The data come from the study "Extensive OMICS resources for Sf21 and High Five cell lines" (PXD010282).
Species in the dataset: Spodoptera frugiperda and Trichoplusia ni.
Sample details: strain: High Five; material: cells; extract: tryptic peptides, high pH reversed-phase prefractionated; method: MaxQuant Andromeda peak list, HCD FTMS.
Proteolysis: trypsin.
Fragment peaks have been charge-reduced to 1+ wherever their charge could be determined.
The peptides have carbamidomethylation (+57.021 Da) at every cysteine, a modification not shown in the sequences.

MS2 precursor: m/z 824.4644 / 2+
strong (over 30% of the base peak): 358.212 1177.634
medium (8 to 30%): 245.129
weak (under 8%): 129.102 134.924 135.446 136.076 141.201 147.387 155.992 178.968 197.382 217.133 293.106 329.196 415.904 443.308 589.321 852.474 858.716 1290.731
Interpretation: PFLLPVESVHSIPGR
Conf.: 90%
Lower-ranked matches: -
Formula: C77H122N20O20 | Bonds covered: 5 of 14 | Precursor neutral mass: 1646.914 Da | Residues whose order the peaks leave open: P1-F2, P5-E7, S8-I12, P13-R15
Fragment ions: 1177.63 y11 | 358.21 b3 | 245.13 b2 | 589.32 y11(2+) | 329.20 y3 | 1290.73 y12 | 217.13 a2 | 852.47 y8